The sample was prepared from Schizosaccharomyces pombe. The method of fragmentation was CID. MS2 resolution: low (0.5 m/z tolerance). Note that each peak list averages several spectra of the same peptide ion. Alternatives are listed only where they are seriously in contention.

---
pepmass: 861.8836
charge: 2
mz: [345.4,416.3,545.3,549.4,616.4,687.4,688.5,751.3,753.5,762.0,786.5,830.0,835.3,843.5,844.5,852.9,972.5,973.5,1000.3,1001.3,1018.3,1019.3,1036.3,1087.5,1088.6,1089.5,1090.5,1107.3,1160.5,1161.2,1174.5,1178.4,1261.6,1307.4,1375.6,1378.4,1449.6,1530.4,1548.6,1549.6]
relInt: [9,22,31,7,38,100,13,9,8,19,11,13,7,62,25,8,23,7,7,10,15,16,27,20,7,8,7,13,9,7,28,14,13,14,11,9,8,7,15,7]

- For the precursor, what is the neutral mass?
  Neutral mass: 1721.753 Da; formula: (m/z − 1.00728) × 2.

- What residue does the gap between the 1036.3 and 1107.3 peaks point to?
  The interval measures 71.0 and matches alanine (A), residue mass 71.0.

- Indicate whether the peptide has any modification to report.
  Yes. Modification entry: oxidation on M3.

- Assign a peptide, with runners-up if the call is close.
  AEM(+15.99)NSSDEGVAAEAAVR
Estimated confidence: 0.99
Alternatives: none

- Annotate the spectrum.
  - 345.4: y3 +AVR
- 416.3: y4 +A
- 545.3: y5 +E
- 616.4: y6 +A
- 687.4: y7 +A
- 786.5: y8 +V
- 843.5: y9 +G
- 972.5: y10 +E
- 1087.5: y11 +D
- 1174.5: y12 +S
- 1261.6: y13 +S
- 1375.6: y14 +N
- 762.0: y15++ +M(+15.99)
- 751.3: b7
- 1036.3: b10 +EGV
- 1107.3: b11 +A
- 1178.4: b12 +A
- 1307.4: b13 +E
- 1378.4: b14 +A
- 1449.6: b15 +A
- 1548.6: b16 +V
- 1018.3: b10-H2O
- 1019.3: b10-NH3
- 1089.5: b11-H2O
- 1160.5: b12-H2O
- 852.9: p-H2O++
- 844.5: y9 M+1
- 973.5: y10 M+1
- 1088.6: y11 M+1
- 1549.6: b16 M+1

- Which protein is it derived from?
  ATP synthase subunit delta, mitochondrial (atp16, Q9P6R6), residues 139 to 155.

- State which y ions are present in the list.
  y3, y4, y5, y6, y7, y8, y9, y10, y11, y12, y13, y14 and y15.

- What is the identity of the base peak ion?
  m/z: 687.4 | Ion: y7 | Description: the last 7 residues (AAEAAVR), charge 1+

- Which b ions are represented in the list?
  b7, b10, b11, b12, b13, b14, b15 and b16.